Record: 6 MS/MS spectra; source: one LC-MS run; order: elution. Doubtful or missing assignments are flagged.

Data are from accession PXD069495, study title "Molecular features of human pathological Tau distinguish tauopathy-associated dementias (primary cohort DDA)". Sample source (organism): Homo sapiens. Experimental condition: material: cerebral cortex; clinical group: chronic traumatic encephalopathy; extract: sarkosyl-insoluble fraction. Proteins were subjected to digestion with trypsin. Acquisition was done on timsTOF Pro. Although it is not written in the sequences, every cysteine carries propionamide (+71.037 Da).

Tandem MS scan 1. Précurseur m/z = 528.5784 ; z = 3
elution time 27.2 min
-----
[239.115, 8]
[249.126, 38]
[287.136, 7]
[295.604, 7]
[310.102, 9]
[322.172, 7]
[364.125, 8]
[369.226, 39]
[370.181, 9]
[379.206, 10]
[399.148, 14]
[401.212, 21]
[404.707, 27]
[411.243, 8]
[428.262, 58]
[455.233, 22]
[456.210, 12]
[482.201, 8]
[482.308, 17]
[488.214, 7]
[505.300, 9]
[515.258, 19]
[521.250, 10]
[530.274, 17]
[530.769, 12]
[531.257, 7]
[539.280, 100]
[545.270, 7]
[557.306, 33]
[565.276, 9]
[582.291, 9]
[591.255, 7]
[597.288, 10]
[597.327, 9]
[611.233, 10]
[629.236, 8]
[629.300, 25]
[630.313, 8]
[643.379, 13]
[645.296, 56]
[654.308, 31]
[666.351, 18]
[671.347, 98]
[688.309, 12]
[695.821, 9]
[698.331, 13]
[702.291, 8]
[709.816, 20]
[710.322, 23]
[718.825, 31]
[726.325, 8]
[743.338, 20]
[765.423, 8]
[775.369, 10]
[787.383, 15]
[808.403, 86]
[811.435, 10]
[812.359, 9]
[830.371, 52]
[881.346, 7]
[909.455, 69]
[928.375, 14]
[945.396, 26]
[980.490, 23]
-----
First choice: FES[+27.9949]DPATHNEPGVR [0.85]; else something unlisted [0.15]
What each peak is:
428.262: y4
557.306: y5
671.347: y6
808.403: y7
404.707: y7^2
909.455: y8
455.233: y8^2
980.490: y9
539.280: y10^2
654.308: y12^2
718.825: y13^2
530.274: y10-18^2
530.769: y10-17^2
645.296: y12-18^2
709.816: y13-18^2
249.126: a2
239.115: internal-TH
399.148: internal-S[+27.9949]DPA
482.201: internal-THNE
521.250: internal-PATHN
710.322: y13-18^2 M+1

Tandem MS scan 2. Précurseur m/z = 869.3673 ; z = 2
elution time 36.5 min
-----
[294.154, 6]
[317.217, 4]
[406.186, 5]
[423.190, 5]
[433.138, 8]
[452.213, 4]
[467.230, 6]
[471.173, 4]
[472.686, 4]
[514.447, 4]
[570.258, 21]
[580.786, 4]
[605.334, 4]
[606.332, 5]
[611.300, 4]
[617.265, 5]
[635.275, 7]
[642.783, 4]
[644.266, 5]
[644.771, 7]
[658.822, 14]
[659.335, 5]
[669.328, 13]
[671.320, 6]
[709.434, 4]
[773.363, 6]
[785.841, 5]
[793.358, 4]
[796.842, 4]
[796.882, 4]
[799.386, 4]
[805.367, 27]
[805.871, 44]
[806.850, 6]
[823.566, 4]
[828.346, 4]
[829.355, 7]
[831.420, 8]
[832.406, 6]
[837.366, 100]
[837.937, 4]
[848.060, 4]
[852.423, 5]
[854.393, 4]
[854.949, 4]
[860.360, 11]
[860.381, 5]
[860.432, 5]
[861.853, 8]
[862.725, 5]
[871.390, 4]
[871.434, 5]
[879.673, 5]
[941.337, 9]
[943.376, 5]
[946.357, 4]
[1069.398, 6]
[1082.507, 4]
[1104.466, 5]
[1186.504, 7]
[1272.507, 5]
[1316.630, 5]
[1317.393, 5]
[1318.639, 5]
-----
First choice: KMEM[+31.9898]EMEQVFEM[+15.9949]K [0.70]; else KM[+31.9898]EMEMEQVFEM[+15.9949]K [0.10]; else KMEMEM[+31.9898]EQVFEM[+15.9949]K [0.10]
What each peak is (top candidate):
423.190: y3
570.258: y4
669.328: y5
1186.504: y9
941.337: b7
471.173: b7^2
1069.398: b8
837.366: precursor-64^2
860.360: precursor-18^2

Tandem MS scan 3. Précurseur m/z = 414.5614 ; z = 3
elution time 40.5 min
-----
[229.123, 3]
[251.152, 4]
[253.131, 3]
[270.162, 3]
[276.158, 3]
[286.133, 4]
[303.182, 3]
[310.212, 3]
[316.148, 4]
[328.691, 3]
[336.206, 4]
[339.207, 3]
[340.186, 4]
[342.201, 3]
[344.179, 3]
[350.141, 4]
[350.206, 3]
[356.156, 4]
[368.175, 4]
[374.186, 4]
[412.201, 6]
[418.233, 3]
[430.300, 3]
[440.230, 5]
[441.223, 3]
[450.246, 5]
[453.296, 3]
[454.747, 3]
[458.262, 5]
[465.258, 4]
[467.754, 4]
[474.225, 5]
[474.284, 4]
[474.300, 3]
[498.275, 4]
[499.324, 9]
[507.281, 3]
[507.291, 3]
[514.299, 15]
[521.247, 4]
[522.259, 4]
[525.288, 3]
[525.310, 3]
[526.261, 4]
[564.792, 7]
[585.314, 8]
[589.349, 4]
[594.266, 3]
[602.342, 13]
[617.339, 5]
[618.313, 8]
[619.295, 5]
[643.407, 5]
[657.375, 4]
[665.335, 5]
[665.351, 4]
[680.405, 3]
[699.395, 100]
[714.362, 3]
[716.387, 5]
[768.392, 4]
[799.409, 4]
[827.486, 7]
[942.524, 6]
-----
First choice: LDADKPQWLR [0.99]
What each peak is:
474.284: y3
602.342: y4
699.395: y5
350.206: y5^2
827.486: y6
942.524: y7
507.281: y8^2
564.792: y9^2
229.123: b2
768.392: b7
585.314: y4-17
498.275: y8-18^2
526.261: b5-17
412.201: internal-PQW

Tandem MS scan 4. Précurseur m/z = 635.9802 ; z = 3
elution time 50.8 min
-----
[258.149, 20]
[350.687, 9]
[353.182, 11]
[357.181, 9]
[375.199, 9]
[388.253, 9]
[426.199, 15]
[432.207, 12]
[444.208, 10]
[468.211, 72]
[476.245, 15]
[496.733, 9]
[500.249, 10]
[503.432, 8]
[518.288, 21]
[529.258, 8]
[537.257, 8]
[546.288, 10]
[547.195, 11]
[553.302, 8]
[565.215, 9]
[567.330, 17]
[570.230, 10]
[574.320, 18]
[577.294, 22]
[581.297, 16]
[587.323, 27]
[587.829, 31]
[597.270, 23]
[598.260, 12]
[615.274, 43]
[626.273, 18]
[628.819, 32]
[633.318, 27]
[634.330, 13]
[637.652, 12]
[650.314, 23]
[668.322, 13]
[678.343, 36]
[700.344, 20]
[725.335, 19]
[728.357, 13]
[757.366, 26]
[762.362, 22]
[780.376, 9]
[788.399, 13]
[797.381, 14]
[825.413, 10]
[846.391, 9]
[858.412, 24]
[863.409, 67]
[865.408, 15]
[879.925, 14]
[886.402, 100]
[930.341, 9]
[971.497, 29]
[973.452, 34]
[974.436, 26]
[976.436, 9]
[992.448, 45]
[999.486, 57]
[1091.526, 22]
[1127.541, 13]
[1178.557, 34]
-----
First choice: FQIQ[-17.0265]DISVETEDNKEK [0.35]; else FQ[-17.0265]IQDISVETEDNKEK [0.35]; else something unlisted [0.30]
What each peak is (top candidate):
518.288: y4
633.318: y5
762.362: y6
863.409: y7
432.207: y7^2
992.448: y8
496.733: y8^2
1091.526: y9
1178.557: y10
879.925: y15^2
500.249: b4
615.274: b5
728.357: b6
258.149: y2-18
846.391: y7-17
974.436: y8-18
537.257: y9-18^2
597.270: b5-18
598.260: b5-17
797.381: b7-18
1127.541: b10-17
353.182: internal-QIQ[-17.0265]
468.211: internal-QIQ[-17.0265]D

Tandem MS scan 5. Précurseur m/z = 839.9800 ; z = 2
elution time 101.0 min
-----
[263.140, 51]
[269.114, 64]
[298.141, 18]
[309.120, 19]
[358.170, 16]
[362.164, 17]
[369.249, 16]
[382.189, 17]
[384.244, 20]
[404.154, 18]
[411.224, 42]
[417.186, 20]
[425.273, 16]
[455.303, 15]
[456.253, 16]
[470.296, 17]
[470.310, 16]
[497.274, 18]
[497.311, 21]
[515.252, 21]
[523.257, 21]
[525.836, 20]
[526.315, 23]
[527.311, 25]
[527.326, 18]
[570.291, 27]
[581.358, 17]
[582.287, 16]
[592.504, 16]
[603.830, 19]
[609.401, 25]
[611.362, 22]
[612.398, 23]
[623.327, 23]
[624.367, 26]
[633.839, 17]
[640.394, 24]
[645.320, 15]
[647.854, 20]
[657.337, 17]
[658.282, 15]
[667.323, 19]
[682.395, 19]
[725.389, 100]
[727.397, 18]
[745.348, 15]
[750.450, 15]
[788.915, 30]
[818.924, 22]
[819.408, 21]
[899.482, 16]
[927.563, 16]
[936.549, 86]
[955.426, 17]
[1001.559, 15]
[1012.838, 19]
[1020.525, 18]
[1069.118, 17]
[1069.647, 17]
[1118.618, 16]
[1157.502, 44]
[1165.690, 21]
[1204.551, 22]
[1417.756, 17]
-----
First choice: LLSGVGIGGSIPIVFSY [0.80]; else something unlisted [0.20]
What each peak is:
269.114: y2
515.252: y4
725.389: y6
470.296: b5
527.326: b6
640.394: b7
936.549: b11-18

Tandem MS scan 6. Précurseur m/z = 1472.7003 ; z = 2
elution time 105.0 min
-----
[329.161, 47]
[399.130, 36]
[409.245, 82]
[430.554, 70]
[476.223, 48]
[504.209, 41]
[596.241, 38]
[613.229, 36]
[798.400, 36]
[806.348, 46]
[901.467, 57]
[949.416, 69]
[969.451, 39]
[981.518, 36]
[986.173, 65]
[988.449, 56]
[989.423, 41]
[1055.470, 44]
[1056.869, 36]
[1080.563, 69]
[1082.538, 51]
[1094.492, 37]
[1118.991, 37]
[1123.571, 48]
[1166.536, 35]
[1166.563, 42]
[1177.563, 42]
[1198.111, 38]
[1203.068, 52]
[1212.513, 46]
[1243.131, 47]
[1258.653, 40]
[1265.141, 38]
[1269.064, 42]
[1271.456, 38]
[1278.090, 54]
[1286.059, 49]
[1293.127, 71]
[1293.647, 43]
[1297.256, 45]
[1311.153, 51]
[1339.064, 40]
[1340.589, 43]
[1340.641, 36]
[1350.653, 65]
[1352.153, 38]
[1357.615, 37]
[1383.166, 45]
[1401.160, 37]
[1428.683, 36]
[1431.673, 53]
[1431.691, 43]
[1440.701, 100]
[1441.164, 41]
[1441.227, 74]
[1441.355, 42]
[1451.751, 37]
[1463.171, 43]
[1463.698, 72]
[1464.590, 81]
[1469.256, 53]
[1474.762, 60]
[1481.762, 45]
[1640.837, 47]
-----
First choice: unidentified